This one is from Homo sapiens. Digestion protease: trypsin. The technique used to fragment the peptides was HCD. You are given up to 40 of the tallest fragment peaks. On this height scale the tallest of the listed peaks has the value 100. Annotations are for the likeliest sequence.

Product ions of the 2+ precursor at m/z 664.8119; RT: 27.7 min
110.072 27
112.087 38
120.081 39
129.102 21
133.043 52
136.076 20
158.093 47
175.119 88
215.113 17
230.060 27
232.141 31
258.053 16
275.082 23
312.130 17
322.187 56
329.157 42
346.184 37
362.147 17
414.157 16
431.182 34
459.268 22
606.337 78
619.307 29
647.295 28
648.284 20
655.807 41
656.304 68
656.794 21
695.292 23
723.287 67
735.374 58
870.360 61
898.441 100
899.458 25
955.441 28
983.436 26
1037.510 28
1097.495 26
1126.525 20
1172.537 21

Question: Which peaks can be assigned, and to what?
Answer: 175.12 (y1), 232.14 (y2), 346.18 (y3), 459.27 (y4), 606.34 (y5), 735.37 (y6), 898.44 (y7), 275.08 (b2), 431.18 (b3), 723.29 (b5), 362.15 (b5++), 870.36 (b6), 983.44 (b7), 1097.50 (b8), 158.09 (y1-NH3), 215.11 (y2-NH3), 329.16 (y3-NH3), 1037.51 (y8-NH3), 258.05 (b2-NH3), 414.16 (b3-NH3), 133.04 (a1), 695.29 (a5), 955.44 (a7), 655.81 (precursor-H2O++), 656.30 (precursor-NH3++), 112.09 (imm R-NH3), 120.08 (imm F), 136.08 (imm Y)

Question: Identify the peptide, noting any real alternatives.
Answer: C[Carbamidomethyl]NRYEFLNGR
How sure: 99%
Close rivals: none

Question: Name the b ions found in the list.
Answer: b2, b3, b5, b6, b7 and b8.

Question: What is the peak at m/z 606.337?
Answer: m/z: 606.337 | Ion: y5 | Description: the last 5 residues (FLNGR), charge 1+

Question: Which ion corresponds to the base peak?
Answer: The identity of the m/z 898.441 peak is y7: the last 7 residues (YEFLNGR), charge 1+.

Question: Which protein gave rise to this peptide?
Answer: Plasminogen (PLG, P00747), residues 729 to 738.